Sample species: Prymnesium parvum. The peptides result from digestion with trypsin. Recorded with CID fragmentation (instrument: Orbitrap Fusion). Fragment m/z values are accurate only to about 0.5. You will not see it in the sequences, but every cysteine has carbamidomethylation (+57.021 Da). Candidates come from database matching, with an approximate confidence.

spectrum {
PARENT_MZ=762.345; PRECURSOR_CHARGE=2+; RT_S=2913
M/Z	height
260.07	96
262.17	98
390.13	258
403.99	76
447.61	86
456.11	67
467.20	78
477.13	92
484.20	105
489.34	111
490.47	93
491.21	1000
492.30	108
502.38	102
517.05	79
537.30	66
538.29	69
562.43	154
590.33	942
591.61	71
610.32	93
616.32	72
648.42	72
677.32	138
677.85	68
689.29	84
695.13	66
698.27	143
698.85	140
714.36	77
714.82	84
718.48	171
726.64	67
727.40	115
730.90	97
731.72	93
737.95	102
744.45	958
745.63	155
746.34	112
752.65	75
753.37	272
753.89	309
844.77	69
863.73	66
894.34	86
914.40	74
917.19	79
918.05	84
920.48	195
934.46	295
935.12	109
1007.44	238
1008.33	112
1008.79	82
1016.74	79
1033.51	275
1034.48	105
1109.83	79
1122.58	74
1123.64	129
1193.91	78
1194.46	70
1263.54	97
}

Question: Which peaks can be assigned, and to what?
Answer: 262.17 is y2 +SR | 390.13 is y4 +GA | 491.21 is y5 +T | 590.33 is y6 +V | 689.29 is y7 +V | 920.48 is y9 +CA | 1007.44 is y10 +S | 1122.58 is y11 +D | 677.32 is y13 2+ +CA | 517.05 is b5 | 934.46 is b9 | 1033.51 is b10 +V | 746.34 is b7-H2O | 489.34 is a5 | 753.37 is precursor-H2O 2+ | 492.30 is y5 iso1 | 1008.33 is y10 iso1 | 1034.48 is b10 iso1

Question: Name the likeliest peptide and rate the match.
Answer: LGCADSCAVVTGASR
Match confidence: 0.99

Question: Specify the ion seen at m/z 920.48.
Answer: m/z 920.48, ion y9, the last 9 residues (CAVVTGASR), charge 1+.

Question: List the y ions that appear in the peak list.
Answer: y2, y4, y5, y6, y7, y9, y10, y11 and y13.